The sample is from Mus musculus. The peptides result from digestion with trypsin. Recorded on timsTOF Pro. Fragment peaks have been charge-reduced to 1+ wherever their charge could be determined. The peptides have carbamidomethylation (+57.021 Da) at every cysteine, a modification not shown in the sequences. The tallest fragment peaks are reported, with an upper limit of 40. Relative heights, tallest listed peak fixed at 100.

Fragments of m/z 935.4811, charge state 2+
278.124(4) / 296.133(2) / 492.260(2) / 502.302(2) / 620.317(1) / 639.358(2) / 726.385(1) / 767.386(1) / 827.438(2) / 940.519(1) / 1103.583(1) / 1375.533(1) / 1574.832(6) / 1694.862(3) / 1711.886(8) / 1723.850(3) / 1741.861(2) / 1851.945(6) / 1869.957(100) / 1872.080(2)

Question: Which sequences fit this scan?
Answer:
#1 ASHPVQFYLTSHGGQLK, 99%

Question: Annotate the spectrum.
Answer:
y_5	502.302
y_6	639.358
y_7	726.385
y_8	827.438
y_9	940.519
y_10	1103.583
y_14	1574.832
y_15	1711.886
b_3	296.133
b_5	492.260
b_6	620.317
b_7	767.386
b_16	1723.850
y_15-NH3	1694.862
b_3-H2O	278.124
p	1869.957

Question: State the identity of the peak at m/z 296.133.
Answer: m/z 296.133, ion b_3, the first 3 residues (ASH), charge 1+.

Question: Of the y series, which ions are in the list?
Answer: y5, y6, y7, y8, y9, y10, y14 and y15.

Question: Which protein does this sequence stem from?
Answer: tRNA methyltransferase 10 homolog A (Trmt10a, Q8C1Z8), residues 134 to 150.